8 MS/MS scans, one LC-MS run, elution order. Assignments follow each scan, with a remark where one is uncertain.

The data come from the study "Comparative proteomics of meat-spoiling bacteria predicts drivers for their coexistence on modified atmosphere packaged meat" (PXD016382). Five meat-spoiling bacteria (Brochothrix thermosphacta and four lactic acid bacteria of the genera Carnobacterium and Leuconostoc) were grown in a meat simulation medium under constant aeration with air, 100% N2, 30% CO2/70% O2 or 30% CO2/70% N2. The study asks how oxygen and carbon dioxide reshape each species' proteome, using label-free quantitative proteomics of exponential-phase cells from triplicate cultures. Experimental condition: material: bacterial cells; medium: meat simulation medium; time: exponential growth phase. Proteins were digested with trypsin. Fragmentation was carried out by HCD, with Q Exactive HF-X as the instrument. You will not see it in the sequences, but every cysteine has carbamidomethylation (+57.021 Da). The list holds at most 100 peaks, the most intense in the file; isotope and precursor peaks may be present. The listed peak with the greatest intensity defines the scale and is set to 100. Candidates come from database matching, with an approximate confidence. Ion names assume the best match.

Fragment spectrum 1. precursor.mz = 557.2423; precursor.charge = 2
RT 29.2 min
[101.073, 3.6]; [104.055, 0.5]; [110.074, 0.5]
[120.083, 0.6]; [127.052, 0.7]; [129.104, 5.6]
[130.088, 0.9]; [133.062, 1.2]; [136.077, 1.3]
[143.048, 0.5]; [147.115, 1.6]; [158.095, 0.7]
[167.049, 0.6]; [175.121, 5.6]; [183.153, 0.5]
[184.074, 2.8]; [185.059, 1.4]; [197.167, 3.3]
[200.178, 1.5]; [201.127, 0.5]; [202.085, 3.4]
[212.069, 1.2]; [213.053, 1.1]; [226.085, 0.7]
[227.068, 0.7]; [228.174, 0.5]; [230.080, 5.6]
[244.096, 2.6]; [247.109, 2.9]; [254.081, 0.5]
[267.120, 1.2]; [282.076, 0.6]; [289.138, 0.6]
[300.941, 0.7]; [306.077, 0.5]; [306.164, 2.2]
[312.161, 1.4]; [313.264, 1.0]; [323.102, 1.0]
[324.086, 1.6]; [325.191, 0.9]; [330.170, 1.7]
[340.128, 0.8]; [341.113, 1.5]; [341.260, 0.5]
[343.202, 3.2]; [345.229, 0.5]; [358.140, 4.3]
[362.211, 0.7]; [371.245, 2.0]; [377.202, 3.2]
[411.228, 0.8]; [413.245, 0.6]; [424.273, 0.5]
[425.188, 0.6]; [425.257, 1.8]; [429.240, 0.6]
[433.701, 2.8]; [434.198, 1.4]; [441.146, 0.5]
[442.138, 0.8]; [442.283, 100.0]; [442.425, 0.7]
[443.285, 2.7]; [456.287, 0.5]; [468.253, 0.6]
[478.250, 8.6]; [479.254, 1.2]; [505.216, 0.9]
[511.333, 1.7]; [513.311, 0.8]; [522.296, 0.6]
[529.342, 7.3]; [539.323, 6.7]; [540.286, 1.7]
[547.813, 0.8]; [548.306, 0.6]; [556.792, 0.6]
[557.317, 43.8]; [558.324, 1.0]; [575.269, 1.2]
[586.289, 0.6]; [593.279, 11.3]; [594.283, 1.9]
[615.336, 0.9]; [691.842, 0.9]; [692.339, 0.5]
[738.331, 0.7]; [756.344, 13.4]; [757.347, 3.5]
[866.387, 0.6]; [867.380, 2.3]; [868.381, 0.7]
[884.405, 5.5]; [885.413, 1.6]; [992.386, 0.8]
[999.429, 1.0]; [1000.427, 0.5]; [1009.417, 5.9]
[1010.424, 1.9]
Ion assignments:
m/z 175.12: y1
m/z 306.16: y2
m/z 377.20: y3
m/z 478.25: y4
m/z 593.28: y5
m/z 756.34: y6
m/z 884.41: y7
m/z 999.43: y8
m/z 230.08: b2
m/z 358.14: b3
m/z 158.10: y1-NH3
m/z 289.14: y2-NH3
m/z 575.27: y5-H2O
m/z 738.33: y6-H2O
m/z 866.39: y7-H2O
m/z 867.38: y7-NH3
m/z 433.70: y7-H2O++
m/z 212.07: b2-H2O
m/z 213.05: b2-NH3
m/z 340.13: b3-H2O
m/z 341.11: b3-NH3
m/z 202.09: a2
m/z 101.07: immonium Q
m/z 104.06: immonium M
m/z 136.08: immonium Y
m/z 434.20: y7-H2O++ M+1
m/z 479.25: y4 M+1
m/z 594.28: y5 M+1
m/z 757.35: y6 M+1
m/z 868.38: y7-NH3 M+1
m/z 885.41: y7 M+1
m/z 1000.43: y8 M+1
Sequence: NDQYDTAMR
Match confidence: firm, 99%
Mass error: +12.9 ppm

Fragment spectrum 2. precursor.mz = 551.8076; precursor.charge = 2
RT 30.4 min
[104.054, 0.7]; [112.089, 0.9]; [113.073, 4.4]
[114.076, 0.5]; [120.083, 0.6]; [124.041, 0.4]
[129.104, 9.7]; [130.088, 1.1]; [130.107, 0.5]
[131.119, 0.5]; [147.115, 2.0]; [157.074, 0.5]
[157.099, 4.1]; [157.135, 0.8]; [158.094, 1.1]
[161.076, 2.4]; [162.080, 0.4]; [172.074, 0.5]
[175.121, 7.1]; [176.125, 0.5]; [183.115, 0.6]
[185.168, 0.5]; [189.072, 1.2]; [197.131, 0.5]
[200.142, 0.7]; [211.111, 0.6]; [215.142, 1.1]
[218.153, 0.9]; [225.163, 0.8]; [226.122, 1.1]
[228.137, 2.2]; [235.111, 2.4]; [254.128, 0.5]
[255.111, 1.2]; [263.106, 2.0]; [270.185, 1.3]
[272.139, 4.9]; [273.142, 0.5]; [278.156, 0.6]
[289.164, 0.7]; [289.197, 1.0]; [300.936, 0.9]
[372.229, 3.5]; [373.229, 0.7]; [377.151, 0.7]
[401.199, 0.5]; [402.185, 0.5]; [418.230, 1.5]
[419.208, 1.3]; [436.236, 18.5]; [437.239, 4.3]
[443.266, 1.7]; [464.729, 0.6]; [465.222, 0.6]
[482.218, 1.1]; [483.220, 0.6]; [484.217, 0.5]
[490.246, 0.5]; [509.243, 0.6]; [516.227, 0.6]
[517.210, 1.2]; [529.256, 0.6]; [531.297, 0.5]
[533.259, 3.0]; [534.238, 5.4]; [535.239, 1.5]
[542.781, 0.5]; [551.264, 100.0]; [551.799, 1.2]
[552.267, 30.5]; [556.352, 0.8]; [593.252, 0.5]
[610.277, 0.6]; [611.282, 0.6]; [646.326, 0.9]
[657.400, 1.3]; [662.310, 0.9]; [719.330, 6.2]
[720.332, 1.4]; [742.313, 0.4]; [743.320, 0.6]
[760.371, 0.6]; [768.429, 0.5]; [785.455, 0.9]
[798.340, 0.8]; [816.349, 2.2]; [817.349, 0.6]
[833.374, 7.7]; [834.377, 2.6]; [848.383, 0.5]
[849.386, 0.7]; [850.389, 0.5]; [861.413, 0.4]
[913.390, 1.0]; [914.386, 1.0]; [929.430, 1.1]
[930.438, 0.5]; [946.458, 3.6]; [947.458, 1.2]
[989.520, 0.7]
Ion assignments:
m/z 147.12: y1
m/z 372.23: y3
m/z 443.27: y4
m/z 556.35: y5
m/z 657.40: y6
m/z 785.46: y7
m/z 989.52: y9
m/z 129.10: y1-H2O
m/z 130.09: y1-NH3
m/z 768.43: y7-NH3
m/z 529.26: b5-H2O
m/z 104.05: immonium M
m/z 130.11: y1-H2O M+1
m/z 373.23: y3 M+1
Sequence: LGM[Oxidation]QTLAPQK
Match confidence: good, 90%
Mass error: +14.0 ppm

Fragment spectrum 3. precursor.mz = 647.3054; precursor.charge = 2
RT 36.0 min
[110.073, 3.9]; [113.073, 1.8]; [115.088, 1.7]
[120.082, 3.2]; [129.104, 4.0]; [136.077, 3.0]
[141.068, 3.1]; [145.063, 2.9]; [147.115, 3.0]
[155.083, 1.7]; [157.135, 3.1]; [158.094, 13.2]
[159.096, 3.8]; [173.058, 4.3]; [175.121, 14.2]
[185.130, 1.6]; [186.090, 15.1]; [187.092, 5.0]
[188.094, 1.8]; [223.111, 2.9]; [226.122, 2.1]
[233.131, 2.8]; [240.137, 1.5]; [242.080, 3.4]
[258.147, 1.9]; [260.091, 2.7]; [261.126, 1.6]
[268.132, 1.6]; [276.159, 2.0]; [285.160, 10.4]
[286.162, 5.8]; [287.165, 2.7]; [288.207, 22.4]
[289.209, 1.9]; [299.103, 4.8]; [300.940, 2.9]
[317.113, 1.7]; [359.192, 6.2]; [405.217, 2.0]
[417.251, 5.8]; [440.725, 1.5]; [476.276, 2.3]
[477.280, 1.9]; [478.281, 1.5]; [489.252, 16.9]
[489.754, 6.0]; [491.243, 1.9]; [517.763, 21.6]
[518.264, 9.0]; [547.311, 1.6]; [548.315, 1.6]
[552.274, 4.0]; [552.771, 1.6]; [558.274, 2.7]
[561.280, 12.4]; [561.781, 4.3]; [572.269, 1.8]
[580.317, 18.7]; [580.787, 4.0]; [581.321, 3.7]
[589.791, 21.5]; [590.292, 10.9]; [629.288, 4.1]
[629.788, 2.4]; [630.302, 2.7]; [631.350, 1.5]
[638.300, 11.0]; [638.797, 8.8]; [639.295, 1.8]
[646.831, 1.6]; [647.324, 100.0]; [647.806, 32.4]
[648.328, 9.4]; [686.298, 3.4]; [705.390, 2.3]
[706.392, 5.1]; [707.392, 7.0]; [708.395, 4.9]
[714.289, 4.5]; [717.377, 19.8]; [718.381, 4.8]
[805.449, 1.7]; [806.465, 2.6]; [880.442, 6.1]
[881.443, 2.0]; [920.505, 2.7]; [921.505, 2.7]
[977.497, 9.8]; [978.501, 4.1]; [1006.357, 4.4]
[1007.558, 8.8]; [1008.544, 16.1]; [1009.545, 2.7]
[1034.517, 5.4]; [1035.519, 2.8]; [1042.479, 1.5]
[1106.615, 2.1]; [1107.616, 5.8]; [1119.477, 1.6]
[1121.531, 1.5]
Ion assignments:
m/z 175.12: y1
m/z 288.21: y2
m/z 417.25: y3
m/z 580.32: y4
m/z 717.38: y5
m/z 359.19: y5++
m/z 880.44: y6
m/z 440.73: y6++
m/z 977.50: y7
m/z 489.25: y7++
m/z 1034.52: y8
m/z 517.76: y8++
m/z 561.28: y9++
m/z 589.79: y10++
m/z 173.06: b2
m/z 260.09: b3
m/z 317.11: b4
m/z 714.29: b7
m/z 158.09: y1-NH3
m/z 552.27: y9-H2O++
m/z 580.79: y10-H2O++
m/z 242.08: b3-H2O
m/z 299.10: b4-H2O
m/z 145.06: a2
m/z 686.30: a7
m/z 638.30: p-H2O++
m/z 155.08: int GP
m/z 233.13: int PY-CO
m/z 261.13: int PY
m/z 110.07: immonium H
m/z 136.08: immonium Y
m/z 159.10: y1-NH3 M+1
m/z 289.21: y2 M+1
m/z 489.75: y7++ M+1
m/z 518.26: y8++ M+1
m/z 552.77: y9-H2O++ M+1
m/z 561.78: y9++ M+1
m/z 581.32: y4 M+1
m/z 590.29: y10++ M+1
m/z 638.80: p-H2O++ M+1
m/z 639.30: p-H2O++ M+2
m/z 718.38: y5 M+1
m/z 881.44: y6 M+1
m/z 978.50: y7 M+1
m/z 1035.52: y8 M+1
Sequence: DGSGPYHYELR
Match confidence: firm, 99%
Mass error: +13.7 ppm

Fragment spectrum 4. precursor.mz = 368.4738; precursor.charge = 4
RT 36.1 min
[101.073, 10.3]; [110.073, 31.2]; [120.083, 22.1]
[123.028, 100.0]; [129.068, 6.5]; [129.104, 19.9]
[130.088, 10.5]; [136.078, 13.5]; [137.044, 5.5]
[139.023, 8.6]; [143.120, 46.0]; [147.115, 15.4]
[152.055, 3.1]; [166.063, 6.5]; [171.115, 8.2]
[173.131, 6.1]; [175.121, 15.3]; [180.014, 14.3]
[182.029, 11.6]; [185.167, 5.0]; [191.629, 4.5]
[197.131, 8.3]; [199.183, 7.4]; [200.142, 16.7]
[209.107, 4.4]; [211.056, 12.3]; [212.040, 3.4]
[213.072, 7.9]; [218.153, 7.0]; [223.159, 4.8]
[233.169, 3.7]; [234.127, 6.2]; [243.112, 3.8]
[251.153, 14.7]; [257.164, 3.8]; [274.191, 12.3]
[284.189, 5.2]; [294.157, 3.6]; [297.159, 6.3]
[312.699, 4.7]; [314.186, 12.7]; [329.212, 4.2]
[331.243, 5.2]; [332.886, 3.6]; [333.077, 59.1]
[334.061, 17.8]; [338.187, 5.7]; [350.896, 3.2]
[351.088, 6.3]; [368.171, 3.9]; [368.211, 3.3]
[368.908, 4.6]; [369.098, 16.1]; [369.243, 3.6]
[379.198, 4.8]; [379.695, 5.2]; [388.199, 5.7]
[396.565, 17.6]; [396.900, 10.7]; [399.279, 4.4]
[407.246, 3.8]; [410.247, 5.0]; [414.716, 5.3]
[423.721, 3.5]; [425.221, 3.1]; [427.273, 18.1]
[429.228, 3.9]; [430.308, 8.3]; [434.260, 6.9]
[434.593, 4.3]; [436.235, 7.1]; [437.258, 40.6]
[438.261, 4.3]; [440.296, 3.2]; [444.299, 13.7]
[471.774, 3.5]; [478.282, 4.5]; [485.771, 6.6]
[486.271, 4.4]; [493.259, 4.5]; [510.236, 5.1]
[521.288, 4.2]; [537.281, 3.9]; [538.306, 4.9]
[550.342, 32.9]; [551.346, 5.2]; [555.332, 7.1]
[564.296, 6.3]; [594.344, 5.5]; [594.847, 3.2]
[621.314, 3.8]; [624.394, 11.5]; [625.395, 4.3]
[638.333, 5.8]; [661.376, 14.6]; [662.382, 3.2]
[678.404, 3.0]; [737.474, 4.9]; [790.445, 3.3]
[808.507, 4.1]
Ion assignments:
m/z 147.12: y1
m/z 218.15: y2
m/z 430.31: y4
m/z 284.19: y5++
m/z 624.39: y6
m/z 312.70: y6++
m/z 737.47: y7
m/z 594.34: y11++
m/z 396.57: y11+++
m/z 434.26: y12+++
m/z 171.12: b2
m/z 521.29: b10++
m/z 129.10: y1-H2O
m/z 130.09: y1-NH3
m/z 200.14: y2-H2O
m/z 550.34: y5-NH3
m/z 143.12: a2
m/z 407.25: int LGHV
m/z 493.26: int LHNQ
m/z 101.07: immonium Q
m/z 110.07: immonium H
m/z 396.90: y11+++ M+1
m/z 434.59: y12+++ M+1
m/z 551.35: y5-NH3 M+1
m/z 594.85: y11++ M+1
m/z 625.40: y6 M+1
Sequence: AVLHNQALGHVLAK
Match confidence: firm, 99%
Mass error: +13.2 ppm
Probable co-eluting peptide: KGQIQIYVR/3 at m/z 368.89, with y1 175.12, y2 274.19, b3 314.19, b4 427.27, y3 437.26, b5 555.33, y5 678.40

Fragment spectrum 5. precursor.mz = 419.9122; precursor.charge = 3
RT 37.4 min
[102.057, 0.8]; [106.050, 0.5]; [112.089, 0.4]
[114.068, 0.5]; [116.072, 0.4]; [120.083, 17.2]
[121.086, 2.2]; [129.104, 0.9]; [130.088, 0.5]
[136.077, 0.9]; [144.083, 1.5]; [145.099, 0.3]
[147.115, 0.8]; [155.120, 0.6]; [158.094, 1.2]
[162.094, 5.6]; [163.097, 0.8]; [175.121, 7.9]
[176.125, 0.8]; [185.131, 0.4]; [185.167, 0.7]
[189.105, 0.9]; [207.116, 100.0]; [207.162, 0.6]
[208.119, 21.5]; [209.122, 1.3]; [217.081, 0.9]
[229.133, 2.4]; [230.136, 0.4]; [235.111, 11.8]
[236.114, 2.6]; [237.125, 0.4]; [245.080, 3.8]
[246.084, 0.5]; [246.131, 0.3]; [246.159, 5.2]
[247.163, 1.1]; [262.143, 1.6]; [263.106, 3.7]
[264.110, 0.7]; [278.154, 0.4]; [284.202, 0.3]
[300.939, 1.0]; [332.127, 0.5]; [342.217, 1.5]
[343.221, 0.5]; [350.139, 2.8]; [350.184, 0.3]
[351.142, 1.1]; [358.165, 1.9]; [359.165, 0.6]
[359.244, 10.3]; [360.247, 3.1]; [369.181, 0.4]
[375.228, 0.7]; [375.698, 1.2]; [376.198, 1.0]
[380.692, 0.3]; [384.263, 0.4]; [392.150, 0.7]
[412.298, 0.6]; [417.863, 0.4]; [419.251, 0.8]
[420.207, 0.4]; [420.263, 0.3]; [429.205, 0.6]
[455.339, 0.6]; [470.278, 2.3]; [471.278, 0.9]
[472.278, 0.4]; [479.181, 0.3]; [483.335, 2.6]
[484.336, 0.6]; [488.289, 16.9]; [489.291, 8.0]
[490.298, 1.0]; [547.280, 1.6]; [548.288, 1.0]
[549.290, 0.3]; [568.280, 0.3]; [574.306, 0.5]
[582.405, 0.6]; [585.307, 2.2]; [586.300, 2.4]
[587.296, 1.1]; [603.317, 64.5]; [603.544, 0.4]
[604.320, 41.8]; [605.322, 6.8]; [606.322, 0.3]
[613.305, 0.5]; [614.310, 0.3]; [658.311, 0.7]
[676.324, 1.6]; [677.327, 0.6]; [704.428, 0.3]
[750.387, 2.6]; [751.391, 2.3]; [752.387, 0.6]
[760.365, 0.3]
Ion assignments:
m/z 147.12: y1
m/z 262.14: y2
m/z 375.23: y3
m/z 547.28: y5
m/z 676.32: y6
m/z 412.30: b4
m/z 483.34: b5
m/z 582.41: b6
m/z 130.09: y1-NH3
m/z 658.31: y6-H2O
m/z 484.34: b5 M+1
m/z 548.29: y5 M+1
m/z 549.29: y5 M+2
m/z 677.33: y6 M+1
Sequence: KALVAVEGDIDK
Match confidence: good, 90%
Mass error: +13.6 ppm

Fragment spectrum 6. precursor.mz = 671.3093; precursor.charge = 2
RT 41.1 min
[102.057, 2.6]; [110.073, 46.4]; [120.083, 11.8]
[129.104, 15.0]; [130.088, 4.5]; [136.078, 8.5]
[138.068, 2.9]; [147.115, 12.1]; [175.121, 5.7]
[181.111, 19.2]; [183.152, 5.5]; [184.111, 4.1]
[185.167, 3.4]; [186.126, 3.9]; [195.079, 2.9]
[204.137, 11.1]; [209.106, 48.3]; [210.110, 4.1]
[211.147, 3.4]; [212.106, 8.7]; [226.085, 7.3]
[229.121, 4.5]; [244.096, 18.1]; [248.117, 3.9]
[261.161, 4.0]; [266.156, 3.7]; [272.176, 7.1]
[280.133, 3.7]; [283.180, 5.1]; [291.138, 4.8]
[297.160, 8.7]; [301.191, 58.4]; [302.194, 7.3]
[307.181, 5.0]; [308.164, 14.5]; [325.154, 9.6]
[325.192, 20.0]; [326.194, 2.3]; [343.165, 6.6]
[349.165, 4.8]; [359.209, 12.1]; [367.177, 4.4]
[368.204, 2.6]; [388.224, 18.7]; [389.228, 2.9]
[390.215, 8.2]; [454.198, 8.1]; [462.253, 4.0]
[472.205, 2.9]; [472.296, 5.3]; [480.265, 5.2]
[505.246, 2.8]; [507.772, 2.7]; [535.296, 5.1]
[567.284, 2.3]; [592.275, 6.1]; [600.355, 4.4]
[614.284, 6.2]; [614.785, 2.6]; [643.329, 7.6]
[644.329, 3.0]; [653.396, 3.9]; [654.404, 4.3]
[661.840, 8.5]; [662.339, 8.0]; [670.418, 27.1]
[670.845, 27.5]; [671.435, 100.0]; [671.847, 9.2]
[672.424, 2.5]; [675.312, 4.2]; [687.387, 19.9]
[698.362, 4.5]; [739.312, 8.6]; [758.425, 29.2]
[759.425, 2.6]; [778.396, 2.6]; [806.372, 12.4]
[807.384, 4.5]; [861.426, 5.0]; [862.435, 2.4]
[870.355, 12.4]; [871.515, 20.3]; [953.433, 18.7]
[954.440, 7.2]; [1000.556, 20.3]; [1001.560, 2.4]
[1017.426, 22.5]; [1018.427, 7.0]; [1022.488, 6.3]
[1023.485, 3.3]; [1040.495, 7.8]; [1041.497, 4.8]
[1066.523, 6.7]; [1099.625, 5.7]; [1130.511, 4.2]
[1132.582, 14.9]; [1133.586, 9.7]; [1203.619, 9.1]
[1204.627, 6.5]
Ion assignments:
m/z 175.12: y1
m/z 390.22: y4
m/z 505.25: y5
m/z 592.28: y6
m/z 739.31: y7
m/z 870.36: y8
m/z 1017.43: y9
m/z 1130.51: y10
m/z 614.28: y11++
m/z 212.11: b2
m/z 325.19: b3
m/z 675.31: y7-CH4SO
m/z 953.43: y9-CH4SO
m/z 195.08: b2-NH3
m/z 307.18: b3-H2O
m/z 308.16: b3-NH3
m/z 184.11: a2
m/z 120.08: immonium F
m/z 326.19: b3 M+1
m/z 614.79: y11++ M+1
m/z 954.44: y9-CH4SO M+1
m/z 1018.43: y9 M+1
Sequence: NPIFMM[Oxidation]SDSGAR
Match confidence: firm, 99%
Mass error: +14.0 ppm
Probable co-eluting peptide: HAGTIYYFSPGK/2 at m/z 670.85, with y1 147.12, y2 204.14, b2 209.11, y3 301.19, b4 367.18, y4 388.22, b5 480.27, y5 535.30, b6 643.33, y6 698.36, y7 861.43, b9 1040.50, y10 1132.58, y11 1203.62

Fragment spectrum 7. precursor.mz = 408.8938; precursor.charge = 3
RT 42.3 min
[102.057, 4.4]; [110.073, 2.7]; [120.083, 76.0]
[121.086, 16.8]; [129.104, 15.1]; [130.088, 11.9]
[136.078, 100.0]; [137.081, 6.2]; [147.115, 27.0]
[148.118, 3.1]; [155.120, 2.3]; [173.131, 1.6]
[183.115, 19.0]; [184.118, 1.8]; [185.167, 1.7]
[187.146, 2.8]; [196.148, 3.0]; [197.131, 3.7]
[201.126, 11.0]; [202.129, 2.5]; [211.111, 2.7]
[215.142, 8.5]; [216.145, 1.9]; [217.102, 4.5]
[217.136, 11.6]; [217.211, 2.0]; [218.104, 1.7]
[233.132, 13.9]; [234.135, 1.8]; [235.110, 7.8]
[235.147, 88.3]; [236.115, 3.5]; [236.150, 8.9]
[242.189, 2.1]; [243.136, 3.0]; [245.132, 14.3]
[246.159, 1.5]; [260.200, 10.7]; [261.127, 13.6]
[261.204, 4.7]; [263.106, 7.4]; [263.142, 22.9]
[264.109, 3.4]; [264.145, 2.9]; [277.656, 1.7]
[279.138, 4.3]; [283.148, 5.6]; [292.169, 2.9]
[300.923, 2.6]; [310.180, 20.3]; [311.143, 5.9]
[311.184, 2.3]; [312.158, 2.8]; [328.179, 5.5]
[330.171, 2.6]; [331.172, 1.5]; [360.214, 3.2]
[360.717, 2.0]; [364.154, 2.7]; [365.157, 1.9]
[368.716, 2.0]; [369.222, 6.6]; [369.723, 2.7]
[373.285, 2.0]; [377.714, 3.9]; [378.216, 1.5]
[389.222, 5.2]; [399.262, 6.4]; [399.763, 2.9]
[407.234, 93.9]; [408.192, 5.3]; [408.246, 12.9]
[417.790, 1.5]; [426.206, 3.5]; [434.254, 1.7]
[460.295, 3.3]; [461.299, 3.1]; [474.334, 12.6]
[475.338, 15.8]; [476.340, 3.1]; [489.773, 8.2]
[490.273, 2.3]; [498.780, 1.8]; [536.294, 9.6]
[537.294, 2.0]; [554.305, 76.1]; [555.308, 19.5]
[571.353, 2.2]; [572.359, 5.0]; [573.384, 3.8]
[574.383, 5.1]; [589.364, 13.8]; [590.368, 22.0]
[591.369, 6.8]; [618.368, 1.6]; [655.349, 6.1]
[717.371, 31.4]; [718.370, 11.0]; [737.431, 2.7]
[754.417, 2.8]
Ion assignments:
m/z 147.12: y1
m/z 655.35: y5
m/z 328.18: y5++
m/z 754.42: y6
m/z 377.71: y6++
m/z 434.25: y7++
m/z 498.78: y8++
m/z 129.10: y1-H2O
m/z 130.09: y1-NH3
m/z 489.77: y8-H2O++
m/z 211.11: b2-H2O
m/z 102.06: a1
m/z 201.13: a2
m/z 330.17: a3
m/z 110.07: immonium H
m/z 148.12: y1 M+1
m/z 202.13: a2 M+1
m/z 378.22: y6++ M+1
m/z 490.27: y8-H2O++ M+1
Sequence: EVELVHELEK
Match confidence: fair, 80%
Not ruled out: EVELVHEELK (speculative, 5%)

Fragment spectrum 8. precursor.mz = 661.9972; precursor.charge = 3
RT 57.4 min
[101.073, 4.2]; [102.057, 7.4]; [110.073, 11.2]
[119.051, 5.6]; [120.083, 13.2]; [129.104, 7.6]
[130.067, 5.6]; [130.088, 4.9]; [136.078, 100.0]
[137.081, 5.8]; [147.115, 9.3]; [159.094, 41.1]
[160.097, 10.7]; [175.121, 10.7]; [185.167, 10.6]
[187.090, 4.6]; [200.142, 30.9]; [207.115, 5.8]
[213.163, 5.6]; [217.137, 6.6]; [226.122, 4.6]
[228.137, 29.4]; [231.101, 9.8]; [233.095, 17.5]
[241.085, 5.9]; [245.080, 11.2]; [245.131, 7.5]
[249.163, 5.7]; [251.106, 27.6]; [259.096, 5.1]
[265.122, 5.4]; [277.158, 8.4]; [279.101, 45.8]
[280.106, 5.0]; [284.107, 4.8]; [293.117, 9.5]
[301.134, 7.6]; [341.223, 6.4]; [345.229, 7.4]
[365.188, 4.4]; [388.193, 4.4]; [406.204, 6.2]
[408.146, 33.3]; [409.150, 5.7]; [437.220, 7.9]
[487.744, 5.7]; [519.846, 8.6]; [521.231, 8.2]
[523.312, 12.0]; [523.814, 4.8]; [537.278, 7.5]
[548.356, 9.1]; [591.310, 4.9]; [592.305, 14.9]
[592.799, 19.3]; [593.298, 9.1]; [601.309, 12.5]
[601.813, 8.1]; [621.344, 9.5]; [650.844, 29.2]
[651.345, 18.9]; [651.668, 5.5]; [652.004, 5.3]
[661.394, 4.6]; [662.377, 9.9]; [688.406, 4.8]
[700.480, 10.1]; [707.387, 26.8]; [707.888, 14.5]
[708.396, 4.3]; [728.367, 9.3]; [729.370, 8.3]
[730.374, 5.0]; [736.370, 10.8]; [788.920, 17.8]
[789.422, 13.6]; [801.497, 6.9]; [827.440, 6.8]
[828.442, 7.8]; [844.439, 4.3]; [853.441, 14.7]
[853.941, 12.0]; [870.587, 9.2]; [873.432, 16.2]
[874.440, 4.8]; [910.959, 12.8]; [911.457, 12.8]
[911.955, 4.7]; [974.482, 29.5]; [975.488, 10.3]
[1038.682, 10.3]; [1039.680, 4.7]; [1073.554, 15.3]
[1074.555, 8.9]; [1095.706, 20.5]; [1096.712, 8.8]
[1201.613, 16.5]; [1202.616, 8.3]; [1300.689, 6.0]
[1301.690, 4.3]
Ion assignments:
m/z 175.12: y1
m/z 345.23: y3
m/z 621.34: y5
m/z 736.37: y6
m/z 873.43: y7
m/z 437.22: y7++
m/z 974.48: y8
m/z 487.74: y8++
m/z 1073.55: y9
m/z 537.28: y9++
m/z 1201.61: y10
m/z 601.31: y10++
m/z 1300.69: y11
m/z 650.84: y11++
m/z 707.39: y12++
m/z 788.92: y13++
m/z 853.44: y14++
m/z 910.96: y15++
m/z 279.10: b2
m/z 408.15: b3
m/z 592.31: y10-H2O++
m/z 592.80: y10-NH3++
m/z 844.44: y14-H2O++
m/z 251.11: a2
m/z 185.17: int LV-CO
m/z 200.14: int VQ-CO
m/z 213.16: int LV
m/z 228.14: int VQ
m/z 245.08: int DE
m/z 249.16: int YL-CO
m/z 265.12: int EY-CO
m/z 277.16: int YL
m/z 293.12: int EY
m/z 341.22: int LVQ
m/z 388.19: int EYL-H2O
m/z 406.20: int EYL
m/z 521.23: int DEYL
m/z 101.07: immonium Q
m/z 102.06: immonium E
m/z 110.07: immonium H
m/z 120.08: immonium F
m/z 136.08: immonium Y
m/z 137.08: immonium Y M+1
m/z 280.11: b2 M+1
m/z 409.15: b3 M+1
m/z 593.30: y10-NH3++ M+1
m/z 601.81: y10++ M+1
m/z 651.35: y11++ M+1
m/z 707.89: y12++ M+1
m/z 708.40: y12++ M+2
m/z 789.42: y13++ M+1
m/z 853.94: y14++ M+1
m/z 874.44: y7 M+1
m/z 911.46: y15++ M+1
m/z 911.96: y15++ M+2
m/z 975.49: y8 M+1
m/z 1074.56: y9 M+1
m/z 1202.62: y10 M+1
m/z 1301.69: y11 M+1
Sequence: YDEYLVQVTHDFEGLR
Match confidence: firm, 99%
Mass error: +16.3 ppm